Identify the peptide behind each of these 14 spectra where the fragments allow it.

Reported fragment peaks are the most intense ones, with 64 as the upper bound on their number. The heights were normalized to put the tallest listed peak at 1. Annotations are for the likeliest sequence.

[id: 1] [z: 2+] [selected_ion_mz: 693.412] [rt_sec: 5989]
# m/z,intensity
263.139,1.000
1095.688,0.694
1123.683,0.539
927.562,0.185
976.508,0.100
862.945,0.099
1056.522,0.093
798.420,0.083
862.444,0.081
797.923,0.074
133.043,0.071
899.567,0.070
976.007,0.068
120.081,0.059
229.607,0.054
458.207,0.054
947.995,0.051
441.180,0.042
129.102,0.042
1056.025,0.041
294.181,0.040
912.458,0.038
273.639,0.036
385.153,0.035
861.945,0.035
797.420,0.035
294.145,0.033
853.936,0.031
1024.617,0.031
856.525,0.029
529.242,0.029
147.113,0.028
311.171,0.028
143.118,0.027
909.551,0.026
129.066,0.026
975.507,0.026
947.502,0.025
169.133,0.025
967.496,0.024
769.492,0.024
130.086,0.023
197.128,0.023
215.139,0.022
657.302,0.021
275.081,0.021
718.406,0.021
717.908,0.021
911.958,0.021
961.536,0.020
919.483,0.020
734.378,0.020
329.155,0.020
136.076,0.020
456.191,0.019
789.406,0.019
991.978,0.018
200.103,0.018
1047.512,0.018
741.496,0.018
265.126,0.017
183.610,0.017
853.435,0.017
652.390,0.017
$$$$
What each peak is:
- 263.139: y2 +PF
- 215.139: b2 +LT
- 769.492: b7
- 856.525: b8 +S
- 927.562: b9 +A
- 1024.617: b10 +P
- 1123.683: b11 +V
- 197.128: b2-H2O
- 909.551: b9-H2O
- 741.496: a7
- 899.567: a9
- 1095.688: a11
- 294.181: PVP internal
- 120.081: imm(F)
Peptide candidates: {"LTLTRLASAPVPF": "99%"}
Modifications: none; Residues whose order the peaks leave open: L1-T2, L3-A7, P12-F13

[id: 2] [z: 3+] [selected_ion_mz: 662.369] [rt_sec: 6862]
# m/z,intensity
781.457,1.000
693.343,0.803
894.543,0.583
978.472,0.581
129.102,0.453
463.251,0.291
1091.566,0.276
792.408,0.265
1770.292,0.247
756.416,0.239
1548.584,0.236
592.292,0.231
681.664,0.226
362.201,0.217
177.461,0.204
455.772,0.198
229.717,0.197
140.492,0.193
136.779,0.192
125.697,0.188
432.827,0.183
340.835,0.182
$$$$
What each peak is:
- 362.201: y3 +NTK
- 463.251: y4 +T
- 592.292: y5 +E
- 693.343: y6 +T
- 792.408: y7 +V
- 978.472: y9 +DA
- 1091.566: y10 +L
- 781.457: b7
- 894.543: b8 +I
- 129.102: y1-H2O
Peptide candidates: {"KPNVLTQILDAVTETNTK": "90%"}
Modifications: none; Residues whose order the peaks leave open: K1-Q7, D10-A11, N16-K18

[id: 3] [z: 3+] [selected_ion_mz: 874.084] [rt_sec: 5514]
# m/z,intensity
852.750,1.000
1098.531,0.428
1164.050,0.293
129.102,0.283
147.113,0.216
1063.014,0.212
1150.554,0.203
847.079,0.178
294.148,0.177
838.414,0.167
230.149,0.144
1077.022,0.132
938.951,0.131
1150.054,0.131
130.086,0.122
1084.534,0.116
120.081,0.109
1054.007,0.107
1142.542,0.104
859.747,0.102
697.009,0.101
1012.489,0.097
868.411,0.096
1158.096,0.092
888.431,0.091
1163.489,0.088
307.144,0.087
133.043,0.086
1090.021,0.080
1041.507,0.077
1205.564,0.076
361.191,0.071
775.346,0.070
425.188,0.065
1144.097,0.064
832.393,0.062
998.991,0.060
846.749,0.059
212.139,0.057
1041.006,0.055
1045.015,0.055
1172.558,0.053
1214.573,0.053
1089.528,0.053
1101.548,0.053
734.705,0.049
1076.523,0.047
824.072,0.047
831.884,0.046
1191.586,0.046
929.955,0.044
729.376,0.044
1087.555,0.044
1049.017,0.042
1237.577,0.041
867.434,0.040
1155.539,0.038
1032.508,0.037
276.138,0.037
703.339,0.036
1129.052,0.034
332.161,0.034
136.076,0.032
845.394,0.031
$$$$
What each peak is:
- 147.113: y1 +K
- 294.148: y2 +M[Oxidation]
- 425.188: y3 +M
- 845.394: y7
- 729.376: y12 2+
- 1045.015: y17 2+
- 1163.489: b10
- 775.346: b13 2+ +RTE
- 831.884: b14 2+ +I
- 888.431: b15 2+ +I
- 938.951: b16 2+ +T
- 1012.489: b17 2+ +F
- 1063.014: b18 2+ +T
- 1098.531: b19 2+ +A
- 1164.050: b20 2+ +M
- 1237.577: b21 2+ +M[Oxidation]
- 129.102: y1-H2O
- 130.086: y1-NH3
- 230.149: y2-CH4SO
- 276.138: y2-H2O
- 361.191: y3-CH4SO
- 929.955: b16-H2O 2+
- 1054.007: b18-H2O 2+
- 1089.528: b19-H2O 2+
- 1090.021: b19-NH3 2+
- 1155.539: b20-NH3 2+
- 852.750: prec-CH4SO 3+
- 868.411: prec-NH3 3+
- 120.081: imm(F)
- 133.043: imm(C(cam))
Peptide candidates: {"[Carbamyl]-GLC[Carbamidomethyl]TGC[Carbamidomethyl]SRLDRTEIITFTAMM[Oxidation]K": "45%"}

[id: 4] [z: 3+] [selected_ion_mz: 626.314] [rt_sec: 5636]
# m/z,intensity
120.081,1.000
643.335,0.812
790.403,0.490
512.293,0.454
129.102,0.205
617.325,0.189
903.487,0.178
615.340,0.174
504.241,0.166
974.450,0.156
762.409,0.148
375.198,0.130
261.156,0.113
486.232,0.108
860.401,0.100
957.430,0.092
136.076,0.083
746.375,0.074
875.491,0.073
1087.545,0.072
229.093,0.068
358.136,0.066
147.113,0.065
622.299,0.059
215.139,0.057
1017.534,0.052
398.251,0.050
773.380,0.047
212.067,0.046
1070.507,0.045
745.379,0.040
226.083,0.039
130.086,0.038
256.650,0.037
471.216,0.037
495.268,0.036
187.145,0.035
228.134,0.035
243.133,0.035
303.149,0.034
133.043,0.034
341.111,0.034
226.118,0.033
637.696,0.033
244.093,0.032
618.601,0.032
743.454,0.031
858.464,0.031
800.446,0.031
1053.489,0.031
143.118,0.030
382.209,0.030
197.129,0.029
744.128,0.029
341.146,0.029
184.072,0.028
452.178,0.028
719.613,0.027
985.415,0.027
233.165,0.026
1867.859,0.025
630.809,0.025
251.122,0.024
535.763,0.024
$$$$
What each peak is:
- 147.113: y1 +K
- 261.156: y2 +N
- 375.198: y3 +N
- 504.241: y4 +E
- 617.325: y5 +I
- 974.450: y8 +NNE
- 1087.545: y9 +L
- 398.251: b3 +[Carbamyl]-RVV
- 512.293: b4 +N
- 256.650: b4 2+
- 643.335: b5 +M
- 790.403: b6 +F
- 903.487: b7 +L
- 1017.534: b8 +N
- 630.809: b10 2+ +NE
- 129.102: y1-H2O
- 130.086: y1-NH3
- 486.232: y4-H2O
- 957.430: y8-NH3
- 1070.507: y9-NH3
- 535.763: y9-NH3 2+
- 495.268: b4-NH3
- 773.380: b6-NH3
- 622.299: b10-NH3 2+
- 615.340: a5
- 762.409: a6
- 875.491: a7
- 215.139: EI-CO internal
- 226.083: NE-H2O internal
- 228.134: LN internal
- 229.093: NN internal
- 243.133: EI internal
- 244.093: NE internal
- 358.136: NNE internal
- 471.216: LNNE internal
- 120.081: imm(F)
Peptide candidates: {"[Carbamyl]-RVVNMFLNNEIENNK": "85%"}
Modifications: carbamylation on the N-terminus; Residues whose order the peaks leave open: R1-V3, N9-E10

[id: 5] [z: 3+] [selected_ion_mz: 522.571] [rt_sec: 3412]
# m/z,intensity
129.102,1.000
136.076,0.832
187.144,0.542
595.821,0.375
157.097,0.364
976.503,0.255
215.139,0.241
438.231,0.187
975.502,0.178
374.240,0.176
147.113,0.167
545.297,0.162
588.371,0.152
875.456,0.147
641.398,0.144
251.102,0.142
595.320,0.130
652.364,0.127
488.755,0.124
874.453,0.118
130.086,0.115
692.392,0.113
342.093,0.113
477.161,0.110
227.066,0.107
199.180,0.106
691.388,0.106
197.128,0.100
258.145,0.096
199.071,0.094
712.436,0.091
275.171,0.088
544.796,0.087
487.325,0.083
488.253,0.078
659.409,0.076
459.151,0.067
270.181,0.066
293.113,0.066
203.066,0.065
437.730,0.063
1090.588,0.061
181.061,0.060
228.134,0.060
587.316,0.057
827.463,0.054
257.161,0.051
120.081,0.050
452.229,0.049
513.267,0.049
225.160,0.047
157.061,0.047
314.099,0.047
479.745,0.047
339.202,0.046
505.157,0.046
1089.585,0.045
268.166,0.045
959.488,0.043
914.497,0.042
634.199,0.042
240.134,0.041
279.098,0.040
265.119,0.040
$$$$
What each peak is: none made
Peptide candidates: unassigned

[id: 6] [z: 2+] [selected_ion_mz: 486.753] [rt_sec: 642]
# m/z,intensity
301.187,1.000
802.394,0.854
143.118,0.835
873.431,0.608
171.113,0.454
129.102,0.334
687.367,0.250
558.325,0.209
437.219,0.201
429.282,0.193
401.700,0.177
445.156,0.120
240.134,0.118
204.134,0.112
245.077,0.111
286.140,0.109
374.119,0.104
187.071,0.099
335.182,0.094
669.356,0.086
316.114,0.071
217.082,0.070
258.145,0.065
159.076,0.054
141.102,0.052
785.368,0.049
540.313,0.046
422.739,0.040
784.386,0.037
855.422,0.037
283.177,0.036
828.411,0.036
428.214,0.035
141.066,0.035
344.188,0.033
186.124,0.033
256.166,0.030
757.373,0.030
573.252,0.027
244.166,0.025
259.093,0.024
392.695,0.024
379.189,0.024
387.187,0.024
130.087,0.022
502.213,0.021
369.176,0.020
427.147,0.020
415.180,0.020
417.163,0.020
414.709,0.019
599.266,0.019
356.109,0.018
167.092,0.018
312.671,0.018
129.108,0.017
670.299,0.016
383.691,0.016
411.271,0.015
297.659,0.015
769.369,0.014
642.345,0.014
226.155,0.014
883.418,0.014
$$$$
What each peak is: none made
Peptide candidates: not identified

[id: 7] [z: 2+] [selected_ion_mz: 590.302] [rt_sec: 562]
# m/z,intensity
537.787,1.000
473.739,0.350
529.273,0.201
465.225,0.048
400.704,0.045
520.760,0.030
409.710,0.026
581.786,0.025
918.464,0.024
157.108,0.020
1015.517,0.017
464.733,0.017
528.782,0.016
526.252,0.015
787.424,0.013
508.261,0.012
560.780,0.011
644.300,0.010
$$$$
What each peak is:
- 581.786: prec-NH3 2+
Peptide candidates: {"RMAMAM[Carbamidomethyl]RQK": "15%", "RMAM[Carbamidomethyl]AMRQK": "10%", "RM[Carbamidomethyl]AMAMRQK": "10%", "[Carbamidomethyl]-RMAMAMRQK": "5%"}
The fragments leave the site open.

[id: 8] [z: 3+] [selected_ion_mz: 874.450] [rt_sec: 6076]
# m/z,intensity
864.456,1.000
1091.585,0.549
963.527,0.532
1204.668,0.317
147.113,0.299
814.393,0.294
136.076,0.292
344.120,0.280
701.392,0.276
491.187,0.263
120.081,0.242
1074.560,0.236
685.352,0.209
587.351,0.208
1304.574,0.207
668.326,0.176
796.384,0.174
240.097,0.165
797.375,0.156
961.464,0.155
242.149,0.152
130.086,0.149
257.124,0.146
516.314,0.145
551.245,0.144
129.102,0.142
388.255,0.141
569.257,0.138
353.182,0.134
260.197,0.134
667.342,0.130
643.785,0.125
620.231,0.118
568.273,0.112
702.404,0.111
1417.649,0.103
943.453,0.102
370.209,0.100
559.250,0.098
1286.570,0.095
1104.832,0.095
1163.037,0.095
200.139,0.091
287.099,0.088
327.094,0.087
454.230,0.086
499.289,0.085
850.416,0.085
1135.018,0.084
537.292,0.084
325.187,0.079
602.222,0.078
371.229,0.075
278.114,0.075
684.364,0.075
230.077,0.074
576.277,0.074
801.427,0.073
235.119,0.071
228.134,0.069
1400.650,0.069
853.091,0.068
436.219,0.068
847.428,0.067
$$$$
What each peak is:
- 147.113: y1 +K
- 260.197: y2 +I
- 388.255: y3 +Q
- 516.314: y4 +Q
- 587.351: y5 +A
- 701.392: y6 +N
- 864.456: y7 +Y
- 963.527: y8 +V
- 1091.585: y9 +Q
- 1204.668: y10 +L
- 257.124: b2 +QQ
- 370.209: b3 +L
- 685.352: b6 +TDV
- 814.393: b7 +E
- 961.464: b8 +F
- 1304.574: b12
- 1417.649: b13 +L
- 129.102: y1-H2O
- 130.086: y1-NH3
- 371.229: y3-NH3
- 499.289: y4-NH3
- 684.364: y6-NH3
- 847.428: y7-NH3
- 1074.560: y9-NH3
- 240.097: b2-NH3
- 353.182: b3-NH3
- 454.230: b4-NH3
- 568.273: b5-H2O
- 569.257: b5-NH3
- 667.342: b6-H2O
- 668.326: b6-NH3
- 796.384: b7-H2O
- 943.453: b8-H2O
- 1286.570: b12-H2O
- 200.139: QV-CO internal
- 228.134: QV internal
- 230.077: ND internal
- 242.149: QL internal
- 278.114: YN internal
- 287.099: GND internal
- 344.120: GGND internal
- 120.081: imm(F)
- 136.076: imm(Y)
Peptide candidates: {"QQLTDVEFGGNDLLQVYNAQQIK": "90%"}
Modifications: none; Residues whose order the peaks leave open: T4-V6, G9-D12

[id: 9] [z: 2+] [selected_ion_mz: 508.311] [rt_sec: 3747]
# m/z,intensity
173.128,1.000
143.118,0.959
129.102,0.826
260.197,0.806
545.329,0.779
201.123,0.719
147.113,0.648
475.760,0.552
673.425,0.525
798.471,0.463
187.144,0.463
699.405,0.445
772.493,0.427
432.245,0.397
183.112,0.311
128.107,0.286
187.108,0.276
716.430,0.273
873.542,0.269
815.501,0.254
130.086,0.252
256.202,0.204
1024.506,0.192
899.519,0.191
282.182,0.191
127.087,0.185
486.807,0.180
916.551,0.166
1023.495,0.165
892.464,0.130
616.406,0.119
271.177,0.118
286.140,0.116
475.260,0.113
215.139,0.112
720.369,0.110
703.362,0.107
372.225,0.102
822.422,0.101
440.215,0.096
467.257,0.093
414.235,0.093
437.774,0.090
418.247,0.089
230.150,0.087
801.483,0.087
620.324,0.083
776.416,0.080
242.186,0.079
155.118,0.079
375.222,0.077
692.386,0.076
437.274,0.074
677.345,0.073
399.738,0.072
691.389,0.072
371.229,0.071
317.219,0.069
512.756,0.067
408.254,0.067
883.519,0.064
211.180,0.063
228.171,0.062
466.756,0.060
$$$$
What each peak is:
- 147.113: y1 +K
- 260.197: y2 +L
- 375.222: y3 +D
- 432.245: y4 +G
- 545.329: y5 +I
- 716.430: y6 +K[Carbamyl]
- 815.501: y7 +V
- 408.254: y7 2+
- 916.551: y8 +T
- 201.123: b2 +VT
- 129.102: y1-H2O
- 130.086: y1-NH3
- 242.186: y2-H2O
- 414.235: y4-H2O
- 699.405: y6-NH3
- 798.471: y7-NH3
- 399.738: y7-NH3 2+
- 899.519: y8-NH3
- 183.112: b2-H2O
- 282.182: b3-H2O
- 173.128: a2
- 271.177: VK[Carbamyl] internal
- 286.140: IGD internal
- 372.225: TVK[Carbamyl] internal
Peptide candidates: {"VTVK[Carbamyl]IGDLK": "90%"}
Modifications: carbamylation on K4; Residues whose order the peaks leave open: none

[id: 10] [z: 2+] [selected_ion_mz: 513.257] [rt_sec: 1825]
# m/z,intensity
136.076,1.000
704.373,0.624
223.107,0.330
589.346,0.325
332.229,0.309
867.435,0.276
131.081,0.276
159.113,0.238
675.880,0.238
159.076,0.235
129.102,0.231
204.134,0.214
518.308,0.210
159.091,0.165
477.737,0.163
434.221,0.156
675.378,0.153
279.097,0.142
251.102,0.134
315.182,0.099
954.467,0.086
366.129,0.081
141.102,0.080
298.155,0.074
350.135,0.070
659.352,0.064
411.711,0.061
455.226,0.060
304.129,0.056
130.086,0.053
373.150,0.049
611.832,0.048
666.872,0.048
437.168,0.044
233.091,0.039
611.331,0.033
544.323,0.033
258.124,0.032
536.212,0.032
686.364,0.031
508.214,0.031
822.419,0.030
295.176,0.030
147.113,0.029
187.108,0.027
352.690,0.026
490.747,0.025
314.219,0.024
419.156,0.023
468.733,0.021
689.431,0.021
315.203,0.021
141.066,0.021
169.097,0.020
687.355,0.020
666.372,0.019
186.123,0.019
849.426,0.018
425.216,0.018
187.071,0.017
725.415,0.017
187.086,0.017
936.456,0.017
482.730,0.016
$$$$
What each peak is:
- 147.113: y1 +K
- 332.229: y2 +K[Carbamidomethyl]
- 518.308: y3 +W
- 589.346: y4 +A
- 295.176: y4 2+
- 704.373: y5 +D
- 352.690: y5 2+
- 867.435: y6 +Y
- 434.221: y6 2+
- 954.467: y7 +S
- 477.737: y7 2+
- 159.076: b2 +AS
- 437.168: b4 +YD
- 129.102: y1-H2O
- 130.086: y1-NH3
- 314.219: y2-H2O
- 315.203: y2-NH3
- 686.364: y5-H2O
- 849.426: y6-H2O
- 425.216: y6-H2O 2+
- 936.456: y7-H2O
- 468.733: y7-H2O 2+
- 141.066: b2-H2O
- 304.129: b3-H2O
- 419.156: b4-H2O
- 131.081: a2
- 187.071: DA internal
- 223.107: SY-CO internal
- 233.091: SY-H2O internal
- 251.102: SY internal
- 258.124: AW internal
- 279.097: YD internal
- 350.135: YDA internal
- 366.129: SYD internal
- 373.150: DAW internal
- 536.212: YDAW internal
- 136.076: imm(Y)
- 159.091: imm(W)
Peptide candidates: {"ASYDAWK[Carbamidomethyl]K": "55%", "ASYDAWKK[Carbamidomethyl]": "20%"}
The fragments leave the site open.

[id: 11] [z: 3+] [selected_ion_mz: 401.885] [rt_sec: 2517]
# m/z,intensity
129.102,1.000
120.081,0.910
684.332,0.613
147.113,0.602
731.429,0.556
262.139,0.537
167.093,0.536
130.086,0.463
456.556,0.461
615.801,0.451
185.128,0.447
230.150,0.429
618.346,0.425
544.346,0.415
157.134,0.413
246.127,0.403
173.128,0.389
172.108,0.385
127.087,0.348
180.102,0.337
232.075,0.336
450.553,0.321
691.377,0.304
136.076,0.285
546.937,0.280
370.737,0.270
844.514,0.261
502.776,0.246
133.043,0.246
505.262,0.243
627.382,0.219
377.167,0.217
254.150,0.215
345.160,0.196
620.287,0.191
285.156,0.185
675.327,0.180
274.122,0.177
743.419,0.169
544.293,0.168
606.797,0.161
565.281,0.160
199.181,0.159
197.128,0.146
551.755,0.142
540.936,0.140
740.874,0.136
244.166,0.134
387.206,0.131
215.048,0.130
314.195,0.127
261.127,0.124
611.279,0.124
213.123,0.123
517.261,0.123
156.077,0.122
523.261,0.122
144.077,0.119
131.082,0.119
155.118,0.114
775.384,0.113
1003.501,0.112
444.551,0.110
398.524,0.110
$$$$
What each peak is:
- 147.113: y1 +K
- 262.139: y2 +D
- 377.167: y3 +D
- 505.262: y4 +K
- 618.346: y5 +I
- 731.429: y6 +L
- 844.514: y7 +L
- 502.776: y8 2+ +C[Carbamidomethyl]
- 129.102: y1-H2O
- 130.086: y1-NH3
- 172.108: a2
- 345.160: AC[Carbamidomethyl]L internal
- 387.206: C[Carbamidomethyl]LL internal
- 133.043: imm(C(cam))
Peptide candidates: {"[Carbamidomethyl]-AAC[Carbamidomethyl]LLIKDDK": "70%"}

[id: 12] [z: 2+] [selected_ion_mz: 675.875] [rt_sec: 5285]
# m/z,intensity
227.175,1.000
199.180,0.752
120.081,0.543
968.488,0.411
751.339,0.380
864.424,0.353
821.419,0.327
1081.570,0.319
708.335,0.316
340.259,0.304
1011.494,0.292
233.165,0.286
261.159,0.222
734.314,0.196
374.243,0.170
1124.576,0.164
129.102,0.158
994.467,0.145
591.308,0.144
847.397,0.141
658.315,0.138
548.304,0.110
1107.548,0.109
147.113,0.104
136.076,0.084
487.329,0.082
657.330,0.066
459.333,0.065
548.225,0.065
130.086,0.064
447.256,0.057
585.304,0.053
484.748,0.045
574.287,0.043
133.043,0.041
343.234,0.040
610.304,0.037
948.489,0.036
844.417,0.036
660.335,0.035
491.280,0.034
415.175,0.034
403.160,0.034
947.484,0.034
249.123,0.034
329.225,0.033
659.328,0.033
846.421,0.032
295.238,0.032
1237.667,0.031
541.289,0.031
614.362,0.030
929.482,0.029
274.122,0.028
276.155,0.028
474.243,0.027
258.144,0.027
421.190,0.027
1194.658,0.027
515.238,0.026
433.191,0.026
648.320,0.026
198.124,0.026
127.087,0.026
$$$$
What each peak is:
- 147.113: y1 +K
- 276.155: y2 +E
- 447.256: y3 +K[Carbamyl]
- 591.308: y5 +GS
- 751.339: y6 +C[Carbamidomethyl]
- 864.424: y7 +I
- 1011.494: y8 +F
- 1124.576: y9 +L
- 1237.667: y10 +L
- 227.175: b2 +LL
- 340.259: b3 +L
- 487.329: b4 +F
- 129.102: y1-H2O
- 130.086: y1-NH3
- 258.144: y2-H2O
- 574.287: y5-NH3
- 734.314: y6-NH3
- 846.421: y7-H2O
- 847.397: y7-NH3
- 994.467: y8-NH3
- 1107.548: y9-NH3
- 199.180: a2
- 459.333: a4
- 233.165: LF-CO internal
- 261.159: LF internal
- 274.122: IC[Carbamidomethyl] internal
- 374.243: LLF internal
- 421.190: FIC[Carbamidomethyl] internal
- 120.081: imm(F)
- 133.043: imm(C(cam))
Peptide candidates: {"LLLFIC[Carbamidomethyl]GSK[Carbamyl]EK": "90%"}
Modifications: carbamidomethylation on C6 and carbamylation on K9; Residues whose order the peaks leave open: G7-S8

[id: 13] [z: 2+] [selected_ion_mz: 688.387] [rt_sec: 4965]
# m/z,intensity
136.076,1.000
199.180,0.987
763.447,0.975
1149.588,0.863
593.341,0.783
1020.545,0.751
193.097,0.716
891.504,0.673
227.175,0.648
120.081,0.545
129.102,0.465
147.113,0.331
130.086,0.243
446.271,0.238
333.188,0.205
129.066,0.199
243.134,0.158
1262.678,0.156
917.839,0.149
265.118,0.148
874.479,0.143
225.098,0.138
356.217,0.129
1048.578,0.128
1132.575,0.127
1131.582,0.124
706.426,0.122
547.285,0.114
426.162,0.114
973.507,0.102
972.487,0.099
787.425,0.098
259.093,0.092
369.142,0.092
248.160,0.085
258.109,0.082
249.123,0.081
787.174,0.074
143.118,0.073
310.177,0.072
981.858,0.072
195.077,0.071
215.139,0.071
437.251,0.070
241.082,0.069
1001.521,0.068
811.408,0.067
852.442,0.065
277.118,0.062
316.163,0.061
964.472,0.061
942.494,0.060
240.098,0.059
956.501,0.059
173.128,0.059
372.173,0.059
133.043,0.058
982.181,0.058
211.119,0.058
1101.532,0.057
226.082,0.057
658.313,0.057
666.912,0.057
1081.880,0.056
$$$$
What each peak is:
- 333.188: y3 +RAS
- 446.271: y4 +L
- 593.341: y5 +F
- 706.426: y6 +I
- 763.447: y7 +G
- 891.504: y8 +Q
- 1020.545: y9 +E
- 1149.588: y10 +E
- 1262.678: y11 +L
- 227.175: b2 +LL
- 356.217: b3 +E
- 316.163: y3-NH3
- 874.479: y8-NH3
- 437.251: y8-H2O 2+
- 1131.582: y10-H2O
- 199.180: a2
- 215.139: LE-CO internal
- 240.098: EQ-H2O internal
- 241.082: EE-H2O internal
- 243.134: LE internal
- 258.109: EQ internal
- 259.093: EE internal
- 372.173: LEE internal
- 120.081: imm(F)
Peptide candidates: {"LLEEQGIFLRAS": "90%"}
Modifications: none; Residues whose order the peaks leave open: R10-S12

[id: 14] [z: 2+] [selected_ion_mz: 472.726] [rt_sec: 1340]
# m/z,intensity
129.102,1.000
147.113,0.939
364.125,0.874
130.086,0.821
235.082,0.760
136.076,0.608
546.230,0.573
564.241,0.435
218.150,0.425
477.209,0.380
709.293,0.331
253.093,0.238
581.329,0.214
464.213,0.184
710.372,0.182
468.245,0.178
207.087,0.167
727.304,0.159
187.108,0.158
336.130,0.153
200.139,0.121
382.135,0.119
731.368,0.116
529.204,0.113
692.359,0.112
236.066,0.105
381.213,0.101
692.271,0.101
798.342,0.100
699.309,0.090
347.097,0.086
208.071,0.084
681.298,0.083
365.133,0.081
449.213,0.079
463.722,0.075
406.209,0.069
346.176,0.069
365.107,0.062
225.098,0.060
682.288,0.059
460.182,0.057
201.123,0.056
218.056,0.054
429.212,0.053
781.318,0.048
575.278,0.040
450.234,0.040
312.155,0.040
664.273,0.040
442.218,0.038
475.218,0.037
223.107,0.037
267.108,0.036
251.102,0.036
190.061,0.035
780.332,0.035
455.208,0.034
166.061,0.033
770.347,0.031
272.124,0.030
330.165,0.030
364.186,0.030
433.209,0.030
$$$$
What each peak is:
- 147.113: y1 +K
- 218.150: y2 +A
- 381.213: y3 +Y
- 468.245: y4 +S
- 581.329: y5 +I
- 710.372: y6 +E
- 235.082: b2 +D[Dehydrated]H
- 364.125: b3 +E
- 477.209: b4 +I
- 564.241: b5 +S
- 727.304: b6 +Y
- 798.342: b7 +A
- 129.102: y1-H2O
- 130.086: y1-NH3
- 200.139: y2-H2O
- 201.123: y2-NH3
- 364.186: y3-NH3
- 450.234: y4-H2O
- 692.359: y6-H2O
- 546.230: b5-H2O
- 709.293: b6-H2O
- 780.332: b7-H2O
- 207.087: a2
- 336.130: a3
- 449.213: a4
- 699.309: a6
- 770.347: a7
- 463.722: prec-H2O 2+
- 464.213: prec-NH3 2+
- 223.107: SY-CO internal
- 251.102: SY internal
- 267.108: HE internal
- 312.155: EIS-H2O internal
- 330.165: EIS internal
- 136.076: imm(Y)
Peptide candidates: {"D[Dehydrated]HEISYAK": "85%"}
Modifications: dehydration on D1; Residues whose order the peaks leave open: D1-H2

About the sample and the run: Digest: trypsin. Instrument: Orbitrap Exploris 480 (fragmentation by HCD).